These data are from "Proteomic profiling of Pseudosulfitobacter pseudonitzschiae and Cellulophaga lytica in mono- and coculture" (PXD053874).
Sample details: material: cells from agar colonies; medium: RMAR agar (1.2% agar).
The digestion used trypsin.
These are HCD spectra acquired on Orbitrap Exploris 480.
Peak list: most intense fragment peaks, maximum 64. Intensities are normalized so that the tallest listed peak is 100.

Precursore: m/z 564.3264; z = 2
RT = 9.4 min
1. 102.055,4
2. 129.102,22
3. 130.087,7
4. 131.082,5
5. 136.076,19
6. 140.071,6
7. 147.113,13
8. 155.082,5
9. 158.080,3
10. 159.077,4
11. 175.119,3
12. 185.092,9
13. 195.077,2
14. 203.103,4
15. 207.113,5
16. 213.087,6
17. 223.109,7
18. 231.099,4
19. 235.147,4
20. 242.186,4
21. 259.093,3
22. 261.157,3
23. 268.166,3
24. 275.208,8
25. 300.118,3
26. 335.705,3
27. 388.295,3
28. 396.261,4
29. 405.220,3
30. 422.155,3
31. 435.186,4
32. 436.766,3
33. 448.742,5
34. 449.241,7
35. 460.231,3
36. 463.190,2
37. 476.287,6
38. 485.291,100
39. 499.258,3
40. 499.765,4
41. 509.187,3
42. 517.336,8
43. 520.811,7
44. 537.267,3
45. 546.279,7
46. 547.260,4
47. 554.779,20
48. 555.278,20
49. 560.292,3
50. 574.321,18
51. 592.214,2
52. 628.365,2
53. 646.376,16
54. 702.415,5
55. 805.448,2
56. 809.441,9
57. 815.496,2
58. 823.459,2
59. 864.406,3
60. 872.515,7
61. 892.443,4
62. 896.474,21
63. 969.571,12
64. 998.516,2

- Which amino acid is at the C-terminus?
  The residue is lysine (K).

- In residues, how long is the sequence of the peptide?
  12 residues in total.

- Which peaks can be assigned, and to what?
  {"147.113": "y1 +K", "574.321": "y6", "702.415": "y7 +K", "815.496": "y8 +L", "872.515": "y9 +G", "436.766": "y9++", "969.571": "y10 +P", "485.291": "y10++", "520.811": "y11++ +A", "159.077": "b2 +SA", "129.102": "y1-H2O", "130.087": "y1-NH3", "476.287": "y10-H2O++", "131.082": "a2", "268.166": "internal PGL", "396.261": "internal PGLK"}

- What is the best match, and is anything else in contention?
  SAPGLKPVSGSK (high, 99%)

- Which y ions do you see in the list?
  y1, y6, y7, y8, y9, y10 and y11.